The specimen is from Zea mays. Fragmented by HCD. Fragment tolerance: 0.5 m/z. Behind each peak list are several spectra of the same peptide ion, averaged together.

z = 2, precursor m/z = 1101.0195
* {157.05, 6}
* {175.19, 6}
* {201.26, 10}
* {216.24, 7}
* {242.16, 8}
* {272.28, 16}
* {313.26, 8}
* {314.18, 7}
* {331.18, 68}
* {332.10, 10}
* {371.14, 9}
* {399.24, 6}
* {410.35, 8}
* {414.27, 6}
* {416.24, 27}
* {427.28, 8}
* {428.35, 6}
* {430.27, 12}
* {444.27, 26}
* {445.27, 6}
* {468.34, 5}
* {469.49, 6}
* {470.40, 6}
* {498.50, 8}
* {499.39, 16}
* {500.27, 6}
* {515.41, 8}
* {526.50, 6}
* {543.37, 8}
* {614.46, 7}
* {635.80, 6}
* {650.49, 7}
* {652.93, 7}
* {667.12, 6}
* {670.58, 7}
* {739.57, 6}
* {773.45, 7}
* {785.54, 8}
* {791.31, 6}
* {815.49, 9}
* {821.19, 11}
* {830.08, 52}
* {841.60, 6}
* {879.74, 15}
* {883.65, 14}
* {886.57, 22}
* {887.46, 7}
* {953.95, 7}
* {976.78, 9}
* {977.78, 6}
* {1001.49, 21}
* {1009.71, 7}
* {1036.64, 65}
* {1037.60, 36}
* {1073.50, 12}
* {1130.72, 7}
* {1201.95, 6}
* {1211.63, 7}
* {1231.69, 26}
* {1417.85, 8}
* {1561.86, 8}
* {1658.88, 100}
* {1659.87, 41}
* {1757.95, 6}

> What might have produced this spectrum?
TNDIVPGSSVTEDAGGSDNLPR
Probability: 99%

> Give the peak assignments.
175.19: y1
216.24: b2
272.28: y2
313.26: b3-H2O
331.18: b3
416.24: a4
427.28: b4-NH3
444.27: b4
445.27: b4 13C
499.39: y4
500.27: y4 13C
515.41: a5
543.37: b5
614.46: y5
815.49: y8
821.19: y17-H2O²⁺
830.08: y17²⁺
879.74: y18²⁺
886.57: y9
887.46: y9 13C
1001.49: y10
1130.72: y11
1231.69: y12
1417.85: y14
1561.86: y16
1658.88: y17
1659.87: y17 13C
1757.95: y18

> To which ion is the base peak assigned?
What appears at m/z 1658.88 is y17, namely the last 17 residues (PGSSVTEDAGGSDNLPR), charge 1+.

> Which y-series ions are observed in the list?
y1, y2, y4, y5, y8, y9, y10, y11, y12, y14, y16, y17 and y18.